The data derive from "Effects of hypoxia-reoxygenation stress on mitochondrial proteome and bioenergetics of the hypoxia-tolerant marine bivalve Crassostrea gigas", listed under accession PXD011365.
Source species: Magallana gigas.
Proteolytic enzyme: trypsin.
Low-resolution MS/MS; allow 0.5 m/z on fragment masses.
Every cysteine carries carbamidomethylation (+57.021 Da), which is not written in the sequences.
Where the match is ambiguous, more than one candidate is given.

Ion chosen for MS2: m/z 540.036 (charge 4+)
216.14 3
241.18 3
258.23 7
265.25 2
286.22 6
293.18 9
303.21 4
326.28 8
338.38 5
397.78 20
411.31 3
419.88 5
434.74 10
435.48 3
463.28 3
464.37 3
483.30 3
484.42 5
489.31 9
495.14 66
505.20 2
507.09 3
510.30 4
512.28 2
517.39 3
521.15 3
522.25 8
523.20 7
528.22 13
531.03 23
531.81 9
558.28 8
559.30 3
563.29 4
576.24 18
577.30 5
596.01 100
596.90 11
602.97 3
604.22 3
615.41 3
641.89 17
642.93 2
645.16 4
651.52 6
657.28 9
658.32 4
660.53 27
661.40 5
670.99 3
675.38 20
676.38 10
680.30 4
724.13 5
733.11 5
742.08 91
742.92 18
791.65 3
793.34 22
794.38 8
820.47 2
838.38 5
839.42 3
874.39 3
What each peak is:
y2 +KR	303.21
y10^2	596.01
y10^3	397.78
y11^2 +E	660.53
y12^2 +Y	742.08
y12^3	495.14
y13^3 +V	528.22
y16^3 +LDL	641.89
b4	463.28
b5 +L	576.24
b7 +VY	838.38
b5-H2O	558.28
b6-H2O	657.28
b7-H2O	820.47
b6 or b12^2	675.38
b5-H2O+i	559.30
b5+i	577.30
b6-H2O+i	658.32
b7+i	839.42
Match: FSLDLVYEPTAIFKDDKR
Certainty: secure, 99%
Modifications: none
Calculated mass: 2156.1154 Da
Cleavages seen: 7 of 17
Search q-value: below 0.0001
Order not fixed by the main ion series: F1-S2, L3-D4, P9-D16, K17-R18